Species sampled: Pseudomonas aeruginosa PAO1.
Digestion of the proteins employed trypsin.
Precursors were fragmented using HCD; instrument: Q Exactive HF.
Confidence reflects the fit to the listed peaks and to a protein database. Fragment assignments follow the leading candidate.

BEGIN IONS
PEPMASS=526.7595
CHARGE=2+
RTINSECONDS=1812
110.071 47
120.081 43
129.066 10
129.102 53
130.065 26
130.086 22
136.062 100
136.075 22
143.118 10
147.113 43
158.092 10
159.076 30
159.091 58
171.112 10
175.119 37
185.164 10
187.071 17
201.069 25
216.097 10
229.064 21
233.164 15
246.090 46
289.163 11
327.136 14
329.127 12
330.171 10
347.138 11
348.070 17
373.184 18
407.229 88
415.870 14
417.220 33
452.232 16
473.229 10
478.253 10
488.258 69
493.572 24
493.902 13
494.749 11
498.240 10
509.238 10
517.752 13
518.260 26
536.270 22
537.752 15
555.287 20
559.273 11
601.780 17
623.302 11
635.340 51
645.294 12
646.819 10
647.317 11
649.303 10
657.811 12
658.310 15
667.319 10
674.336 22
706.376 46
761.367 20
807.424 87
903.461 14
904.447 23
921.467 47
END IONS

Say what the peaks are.
129.10 (y1-H2O+) | 130.09 (y1-NH3+) | 136.08 (Y immonium) | 147.11 (y1+) | 229.06 (b2-NH3+) | 246.09 (b2+) | 329.13 (b3-H2O+) | 347.14 (b3+) | 407.23 (y3+) | 452.23 (y8-H2O++) | 517.75 (precursor-H2O++) | 518.26 (y4-H2O+) | 536.27 (y4+) | 635.34 (y5+) | 706.38 (y6+) | 807.42 (y7+) | 903.46 (y8-H2O+) | 904.45 (y8-NH3+) | 921.47 (y8+)

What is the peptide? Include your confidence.
* MNTAVEPYK, 99%

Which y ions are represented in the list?
y1, y3, y4, y5, y6, y7 and y8.

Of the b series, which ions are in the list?
b2 and b3.

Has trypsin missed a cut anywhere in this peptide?
The peptide contains none.

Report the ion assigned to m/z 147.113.
The annotation at m/z 147.113 is y1+, which stands for the last residue (K), charge 1+.